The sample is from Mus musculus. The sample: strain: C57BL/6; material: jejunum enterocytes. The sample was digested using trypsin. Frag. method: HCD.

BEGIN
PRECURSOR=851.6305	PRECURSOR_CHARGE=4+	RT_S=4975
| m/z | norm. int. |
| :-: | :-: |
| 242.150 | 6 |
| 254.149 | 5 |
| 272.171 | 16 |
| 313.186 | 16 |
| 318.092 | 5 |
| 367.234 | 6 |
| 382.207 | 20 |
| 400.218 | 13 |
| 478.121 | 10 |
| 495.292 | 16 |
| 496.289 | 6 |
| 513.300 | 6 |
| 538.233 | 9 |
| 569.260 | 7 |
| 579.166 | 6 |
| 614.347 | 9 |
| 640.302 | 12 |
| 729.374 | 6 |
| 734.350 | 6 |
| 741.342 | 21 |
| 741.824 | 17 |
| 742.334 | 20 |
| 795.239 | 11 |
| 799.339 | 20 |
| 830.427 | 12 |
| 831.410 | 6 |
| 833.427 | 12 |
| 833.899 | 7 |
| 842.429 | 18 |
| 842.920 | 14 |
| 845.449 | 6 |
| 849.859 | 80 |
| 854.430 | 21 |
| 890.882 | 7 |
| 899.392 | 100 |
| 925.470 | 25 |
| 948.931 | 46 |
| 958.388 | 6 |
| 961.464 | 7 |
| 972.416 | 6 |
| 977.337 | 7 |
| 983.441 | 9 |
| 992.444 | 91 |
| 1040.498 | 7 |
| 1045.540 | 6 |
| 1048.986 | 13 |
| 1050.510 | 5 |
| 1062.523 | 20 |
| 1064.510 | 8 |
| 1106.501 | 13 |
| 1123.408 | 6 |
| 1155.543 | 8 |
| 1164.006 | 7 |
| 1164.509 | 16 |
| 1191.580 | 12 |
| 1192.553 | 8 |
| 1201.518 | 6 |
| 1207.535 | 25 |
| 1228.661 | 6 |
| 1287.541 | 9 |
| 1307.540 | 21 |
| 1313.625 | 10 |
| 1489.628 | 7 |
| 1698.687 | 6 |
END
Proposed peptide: AIQSLTDTC(cam)SDDLSVVTDC(cam)MEHALTAC(cam)HPR [confident, 99%]
Modifications: carbamidomethylation on C9, carbamidomethylation on C19 and carbamidomethylation on C27
Monoisotopic mass: 3402.4949 Da
Precursor mass error: -0.6 ppm
Explained intensity: 76%
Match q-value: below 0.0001
Protein match: Retinol dehydrogenase 7 (Rdh7, O88451)
Protein positions: 248-277
Neutral mass: 3402.493 Da
Order not shown by the fragments: A1-Q3, C19-M20, C27-H28, P29-R30
Annotation:
mz,ion
899.392,y15 2+
992.444,y17 2+
849.859,y14 2+
948.931,y16 2+
1207.535,y21 2+
925.470,y8
1307.540,b12
741.342,y6
854.430,y7
1062.523,y9
799.339,y13 2+
382.207,b4-H2O
741.824,y12 2+
313.186,b3
1164.509,y20 2+ isotope
495.292,b5-H2O
272.171,y2
1106.501,y19 2+
1048.986,y18 2+
400.218,b4
1191.580,y10
640.302,y5
830.427,b8
478.121,int C(cam)SDD
983.441,y17-H2O 2+
1287.541,y22 2+
614.347,b6
1489.628,b14-H2O
569.260,y4
890.882,y15-NH3 2+
1164.006,y20 2+
513.300,b5
729.374,b7
242.150,int IQ
1698.687,y14
318.092,int SDD